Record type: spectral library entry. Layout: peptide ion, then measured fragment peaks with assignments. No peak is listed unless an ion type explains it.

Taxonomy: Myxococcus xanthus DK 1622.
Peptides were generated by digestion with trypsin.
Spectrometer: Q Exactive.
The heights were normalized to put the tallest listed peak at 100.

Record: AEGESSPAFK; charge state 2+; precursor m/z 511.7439
84.045	7	immonium E-H2O
84.082	7	immonium K-NH3
102.055	39	immonium E
120.081	3	immonium F
129.102	15	y1-H2O+
130.086	5	y1-NH3+
147.113	9	y1+
159.076	4	int EG-CO
169.061	3	int EG-H2O
169.097	7	int PA
173.092	100	a2+
185.093	2	int SP
187.072	9	int EG
201.087	49	b2+
256.132	1	int SPA
258.109	9	b3+
274.104	2	int GES
276.171	3	y2-H2O+
294.181	14	y2+
316.165	5	int PAF
343.162	3	int SSPA
365.217	3	y3+
462.272	32	y4+
549.304	8	y5+
636.335	22	y6+
747.363	2	y7-H2O+
765.383	3	y7+
804.386	3	y8-H2O+
822.399	45	y8+
933.432	2	y9-H2O+
Probability correct: 0.99

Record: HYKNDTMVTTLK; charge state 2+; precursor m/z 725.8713
110.072	100	immonium H
129.103	55	y1-H2O+
130.087	21	y1-NH3+
136.076	9	immonium Y
147.113	28	y1+
260.196	9	y2+
273.134	96	a2+
301.129	99	b2+
361.245	11	y3+
462.291	21	y4+
1022.525	25	y9+
1150.616	59	y10+
1313.677	21	y11+
Probability correct: 0.99

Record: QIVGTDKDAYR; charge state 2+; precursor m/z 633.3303
136.075	17	immonium Y
159.076	14	int GT
175.119	73	y1+
214.155	84	a2+
224.139	17	b2-H2O+
242.149	44	b2+
409.217	23	y3+
463.218	16	y8++
512.754	43	y9++
569.288	16	y10++
624.319	61	p-H2O++
624.816	100	p-NH3++
925.438	63	y8+
1024.511	73	y9+
Probability correct: 0.99